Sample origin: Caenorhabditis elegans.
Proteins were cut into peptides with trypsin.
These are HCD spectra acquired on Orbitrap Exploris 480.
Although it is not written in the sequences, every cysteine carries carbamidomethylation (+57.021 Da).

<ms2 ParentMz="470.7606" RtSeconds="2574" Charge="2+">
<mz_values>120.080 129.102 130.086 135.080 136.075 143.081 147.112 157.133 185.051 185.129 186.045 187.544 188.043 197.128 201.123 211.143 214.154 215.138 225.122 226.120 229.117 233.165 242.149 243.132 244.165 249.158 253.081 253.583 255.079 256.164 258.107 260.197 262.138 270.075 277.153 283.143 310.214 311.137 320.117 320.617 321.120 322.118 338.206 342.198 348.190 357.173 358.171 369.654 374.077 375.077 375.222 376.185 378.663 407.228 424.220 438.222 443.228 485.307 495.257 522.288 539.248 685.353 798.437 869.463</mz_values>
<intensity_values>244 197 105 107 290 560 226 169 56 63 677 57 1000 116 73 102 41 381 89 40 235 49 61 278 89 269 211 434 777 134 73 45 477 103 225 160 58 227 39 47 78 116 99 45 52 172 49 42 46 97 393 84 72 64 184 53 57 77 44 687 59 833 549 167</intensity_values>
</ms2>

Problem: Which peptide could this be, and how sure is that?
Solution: AALYFLDK (confidence 0.99)

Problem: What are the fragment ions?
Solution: {"120.080": "imm(F)", "129.102": "y1-H2O", "130.086": "y1-NH3", "136.075": "imm(Y)", "143.081": "b2", "147.112": "y1", "256.164": "b3", "262.138": "y2", "348.190": "internal ALY", "375.222": "y3", "376.185": "internal FLD", "424.220": "internal LYF", "495.257": "internal ALYF", "522.288": "y4", "539.248": "internal YFLD", "685.353": "y5", "798.437": "y6"}

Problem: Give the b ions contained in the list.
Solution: b2 and b3.